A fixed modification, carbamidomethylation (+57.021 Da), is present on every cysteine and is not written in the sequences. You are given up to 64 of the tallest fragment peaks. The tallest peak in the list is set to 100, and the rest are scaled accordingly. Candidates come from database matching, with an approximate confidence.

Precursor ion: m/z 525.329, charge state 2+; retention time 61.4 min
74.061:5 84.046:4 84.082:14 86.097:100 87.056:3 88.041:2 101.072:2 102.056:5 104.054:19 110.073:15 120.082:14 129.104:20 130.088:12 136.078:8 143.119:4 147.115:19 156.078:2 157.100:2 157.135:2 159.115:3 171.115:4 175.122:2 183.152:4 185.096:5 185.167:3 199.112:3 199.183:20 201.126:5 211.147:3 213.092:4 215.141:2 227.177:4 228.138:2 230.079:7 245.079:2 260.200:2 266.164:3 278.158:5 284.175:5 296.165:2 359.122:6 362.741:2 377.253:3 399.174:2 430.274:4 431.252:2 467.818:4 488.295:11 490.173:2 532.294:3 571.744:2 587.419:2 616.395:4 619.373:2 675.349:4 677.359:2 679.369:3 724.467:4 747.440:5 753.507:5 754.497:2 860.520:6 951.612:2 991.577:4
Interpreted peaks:
y1 +K	147.115
y2 +L	260.200
y5 +TLL	587.419
y6 +H	724.467
y6(2+)	362.741
y8(2+) +PL	467.818
b2 +DP	213.092
b6	677.359
y1-H2O	129.104
y1-NH3	130.088
a1	88.041
a2	185.096
imm(T)	74.061
imm(K-NH3)	84.082
imm(L/I)	86.097
imm(H)	110.073
Candidate sequences:
#1 DPLHTLLLK [70%]

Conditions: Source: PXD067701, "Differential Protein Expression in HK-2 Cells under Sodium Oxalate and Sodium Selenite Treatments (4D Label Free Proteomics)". Biological source: Homo sapiens. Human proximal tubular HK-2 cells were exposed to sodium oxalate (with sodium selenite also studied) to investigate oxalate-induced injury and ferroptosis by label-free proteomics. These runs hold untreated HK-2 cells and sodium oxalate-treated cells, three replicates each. Sample conditions: strain: HK-2; material: cells. Digest: trypsin. Precursors were fragmented using HCD; instrument: Q Exactive.